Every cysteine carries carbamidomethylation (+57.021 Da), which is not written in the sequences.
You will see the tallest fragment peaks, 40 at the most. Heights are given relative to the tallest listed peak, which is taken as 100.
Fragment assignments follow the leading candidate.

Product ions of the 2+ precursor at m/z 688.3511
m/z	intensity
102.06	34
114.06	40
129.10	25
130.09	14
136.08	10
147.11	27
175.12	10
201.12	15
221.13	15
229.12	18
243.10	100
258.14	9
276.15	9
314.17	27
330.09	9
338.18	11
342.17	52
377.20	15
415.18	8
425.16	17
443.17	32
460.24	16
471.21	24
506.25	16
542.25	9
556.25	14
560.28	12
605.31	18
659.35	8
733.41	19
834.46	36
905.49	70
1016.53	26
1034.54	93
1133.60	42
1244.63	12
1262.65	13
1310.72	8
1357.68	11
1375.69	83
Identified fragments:
* 147.11 = y1 +K
* 276.15 = y2 +E
* 377.20 = y3 +T
* 506.25 = y4 +E
* 605.31 = y5 +V
* 733.41 = y6 +K
* 834.46 = y7 +T
* 905.49 = y8 +A
* 1034.54 = y9 +E
* 1133.60 = y10 +V
* 1262.65 = y11 +E
* 114.06 = b1 +(ac)-A
* 243.10 = b2 +E
* 342.17 = b3 +V
* 471.21 = b4 +E
* 542.25 = b5 +A
* 129.10 = y1-H2O
* 130.09 = y1-NH3
* 258.14 = y2-H2O
* 1016.53 = y9-H2O
* 1244.63 = y11-H2O
* 314.17 = a3
* 1375.69 = parent
* 201.12 = int. EV-CO
* 229.12 = int. EV
* 102.06 = immonium E
Rank 1: (ac)-AEVEATKVETEK
Conf.: very strong
Close rivals: none in contention
Modifications: acetylation on the N-terminus | Theoretical neutral mass: 1374.6878 Da | Explained intensity: 82% | Bonds covered: 11 of 11 | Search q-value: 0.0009 | From protein: Remorin-like isoform X1 (LOC104227621, A0A1U7WU25) | Position in protein: 2-13

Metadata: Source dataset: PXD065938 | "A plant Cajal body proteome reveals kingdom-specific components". The sample was obtained from Nicotiana benthamiana. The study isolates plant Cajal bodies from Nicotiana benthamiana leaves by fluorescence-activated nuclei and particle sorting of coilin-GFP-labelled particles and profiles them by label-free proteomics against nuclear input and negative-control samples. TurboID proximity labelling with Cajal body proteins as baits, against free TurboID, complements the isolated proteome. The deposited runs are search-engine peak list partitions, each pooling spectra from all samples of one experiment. Digested with trypsin. Where isotope peaks gave a fragment's charge, it was converted to its singly charged m/z.